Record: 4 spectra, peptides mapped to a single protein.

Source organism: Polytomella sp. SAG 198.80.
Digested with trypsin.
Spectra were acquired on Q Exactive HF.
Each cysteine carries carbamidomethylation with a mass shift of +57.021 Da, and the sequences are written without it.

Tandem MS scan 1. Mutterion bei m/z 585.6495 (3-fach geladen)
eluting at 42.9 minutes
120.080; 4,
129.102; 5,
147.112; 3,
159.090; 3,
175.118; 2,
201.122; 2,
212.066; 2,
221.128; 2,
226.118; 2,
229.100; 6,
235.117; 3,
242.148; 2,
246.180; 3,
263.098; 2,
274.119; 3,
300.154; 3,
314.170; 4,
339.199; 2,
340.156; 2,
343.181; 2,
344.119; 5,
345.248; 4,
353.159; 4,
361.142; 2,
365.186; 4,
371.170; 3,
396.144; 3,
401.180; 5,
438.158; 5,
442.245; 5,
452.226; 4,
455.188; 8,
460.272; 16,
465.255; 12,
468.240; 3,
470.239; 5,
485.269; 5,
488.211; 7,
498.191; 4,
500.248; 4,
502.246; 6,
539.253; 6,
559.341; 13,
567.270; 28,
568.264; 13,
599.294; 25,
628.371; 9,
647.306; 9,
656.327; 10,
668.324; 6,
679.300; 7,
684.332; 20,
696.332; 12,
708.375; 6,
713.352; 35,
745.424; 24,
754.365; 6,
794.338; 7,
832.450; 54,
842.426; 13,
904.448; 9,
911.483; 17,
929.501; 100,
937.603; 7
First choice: NNDKIQLPSWVDVVK 99%
Interpreted peaks: 929.501 (y8+), 832.450 (y7+), 713.352 (b6+), 745.424 (y6+), 684.332 (int. PSWVDV), 911.483 (y8-H2O+), 460.272 (y4+), 559.341 (y5+), 568.264 (b5-NH3+), 465.255 (y8++), 696.332 (b6-NH3+), 455.188 (b4-NH3+), 488.211 (int. SWVD), 470.239 (int. PSWV), 401.180 (int. WVD), 344.119 (b3+), 129.102 (y1-H2O+), 485.269 (int. DKIQ), 500.248 (int. WVDV), 345.248 (y3+), 353.159 (int. PSW-H2O), 314.170 (int. VDV), 371.170 (int. PSW), 159.090 (Imm-W), 147.112 (y1+), 274.119 (int. SW), 246.180 (y2+), 242.148 (int. IQ), 212.066 (b2-NH3+), 339.199 (int. QLP)

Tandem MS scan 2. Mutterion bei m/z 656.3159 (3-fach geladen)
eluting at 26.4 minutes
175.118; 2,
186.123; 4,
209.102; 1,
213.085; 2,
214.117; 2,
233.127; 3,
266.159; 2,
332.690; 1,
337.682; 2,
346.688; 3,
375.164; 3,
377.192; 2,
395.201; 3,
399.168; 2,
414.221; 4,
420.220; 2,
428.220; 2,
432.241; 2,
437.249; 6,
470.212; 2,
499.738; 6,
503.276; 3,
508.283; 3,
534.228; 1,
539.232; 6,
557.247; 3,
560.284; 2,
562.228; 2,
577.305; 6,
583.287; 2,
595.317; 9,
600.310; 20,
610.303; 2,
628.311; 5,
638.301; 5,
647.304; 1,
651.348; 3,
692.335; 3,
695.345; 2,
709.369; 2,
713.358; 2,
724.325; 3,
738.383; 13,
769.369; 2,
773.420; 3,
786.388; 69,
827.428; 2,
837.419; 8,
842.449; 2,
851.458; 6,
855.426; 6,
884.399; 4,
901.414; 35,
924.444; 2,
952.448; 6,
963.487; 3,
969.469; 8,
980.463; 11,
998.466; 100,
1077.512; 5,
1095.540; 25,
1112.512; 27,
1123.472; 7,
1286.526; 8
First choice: HKELSPYNPDWYYVR 99%
Interpreted peaks: 998.466 (y7+), 786.388 (y5+), 901.414 (y6+), 1112.512 (y8+), 600.310 (y4+), 980.463 (y7-H2O+), 595.317 (b5+), 837.419 (b7-H2O+), 969.469 (b8+), 952.448 (b8-NH3+), 437.249 (y3+), 499.738 (y7++), 577.305 (b5-H2O+), 855.426 (b7+), 346.688 (b6++), 395.201 (b3+), 375.164 (int. PYN), 508.283 (b4+), 583.287 (y4-NH3+), 213.085 (int. PD), 428.220 (b7++), 562.228 (int. PDWY), 175.118 (y1+), 337.682 (b6-H2O++), 420.220 (y3-NH3+), 266.159 (b2+), 377.192 (b3-H2O+), 769.369 (y5-NH3+)

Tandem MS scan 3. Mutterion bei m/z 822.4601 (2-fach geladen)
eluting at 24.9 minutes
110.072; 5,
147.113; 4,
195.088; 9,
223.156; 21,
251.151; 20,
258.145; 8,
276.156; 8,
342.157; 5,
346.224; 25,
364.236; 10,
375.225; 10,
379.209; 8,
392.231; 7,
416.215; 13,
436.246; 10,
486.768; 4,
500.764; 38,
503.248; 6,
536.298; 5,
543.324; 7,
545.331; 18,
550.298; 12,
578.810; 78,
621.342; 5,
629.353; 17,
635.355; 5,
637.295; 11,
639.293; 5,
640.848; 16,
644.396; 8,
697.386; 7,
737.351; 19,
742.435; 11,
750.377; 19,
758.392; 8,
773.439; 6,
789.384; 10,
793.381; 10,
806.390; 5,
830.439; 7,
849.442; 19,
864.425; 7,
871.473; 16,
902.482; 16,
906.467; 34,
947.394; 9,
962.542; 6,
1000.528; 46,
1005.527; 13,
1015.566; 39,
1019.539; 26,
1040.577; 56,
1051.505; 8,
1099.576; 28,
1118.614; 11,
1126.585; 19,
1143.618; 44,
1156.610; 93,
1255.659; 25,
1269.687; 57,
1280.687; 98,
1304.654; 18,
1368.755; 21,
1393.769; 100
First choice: HILHQLEEVGLVEK 99%
Interpreted peaks: 1393.769 (y12+), 1280.687 (y11+), 1156.610 (b10+), 578.810 (b10++), 1269.687 (b11+), 1000.528 (b8+), 1143.618 (y10+), 1015.566 (y9+), 500.764 (b8++), 1099.576 (b9+), 346.224 (b3-H2O+), 1368.755 (b12+), 223.156 (a2+), 251.151 (b2+), 1126.585 (y10-NH3+), 545.331 (y5+), 629.353 (b5+), 640.848 (y11++), 871.473 (b7+), 902.482 (y8+), 550.298 (b9++), 742.435 (b6+), 364.236 (b3+), 375.225 (y3+), 436.246 (b7++), 258.145 (y2-H2O+), 276.156 (y2+), 379.209 (int. LHQ), 644.396 (y6+), 697.386 (y12++), 773.439 (y7+), 635.355 (b11++), 110.072 (Imm-H), 147.113 (y1+)
Apparently also in the isolation window: GHFGPVNTVSFSPDGK/2 at m/z 823.40, with 195.088 (b2+), 342.157 (b3+), 416.215 (y4+), 503.248 (y5+), 737.351 (y7+), 1051.505 (y10+), 1304.654 (y13+)

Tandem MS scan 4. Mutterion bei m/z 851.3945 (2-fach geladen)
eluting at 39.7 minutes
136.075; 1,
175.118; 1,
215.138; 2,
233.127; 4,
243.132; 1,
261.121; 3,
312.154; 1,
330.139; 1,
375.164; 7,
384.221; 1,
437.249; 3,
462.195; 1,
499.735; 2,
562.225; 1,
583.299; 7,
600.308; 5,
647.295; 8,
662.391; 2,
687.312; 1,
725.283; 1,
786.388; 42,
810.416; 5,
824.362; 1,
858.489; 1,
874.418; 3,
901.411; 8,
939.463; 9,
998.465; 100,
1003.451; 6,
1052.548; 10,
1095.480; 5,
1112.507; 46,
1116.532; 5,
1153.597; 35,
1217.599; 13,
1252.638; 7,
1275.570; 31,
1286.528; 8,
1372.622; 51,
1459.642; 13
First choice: ELSPYNPDWYYVR 99%
Interpreted peaks: 998.465 (y7+), 1372.622 (y10+), 1112.507 (y8+), 786.388 (y5+), 1275.570 (y9+), 1459.642 (y11+), 901.411 (y6+), 375.164 (int. PYN), 600.308 (y4+), 1095.480 (y8-NH3+), 233.127 (int. PY-CO), 437.249 (y3+), 261.121 (int. PY), 215.138 (a2+), 499.735 (y7++), 175.118 (y1+), 725.283 (int. PDWYY), 562.225 (int. PDWY), 312.154 (b3-H2O+), 243.132 (b2+), 136.075 (Imm-Y), 462.195 (int. SPYN)

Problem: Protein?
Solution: Small ribosomal subunit protein eS19 (PPAR00522_LOCUS6168, A0A7S0UYS0, Polytomella parva).

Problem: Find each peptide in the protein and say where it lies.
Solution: NNDKIQLPSWVDVVK (27-41), HKELSPYNPDWYYVR (45-59), ELSPYNPDWYYVR (47-59), HILHQLEEVGLVEK (106-119).

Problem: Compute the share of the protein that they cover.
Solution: They cover 31% of the protein, 44 of its 142 residues.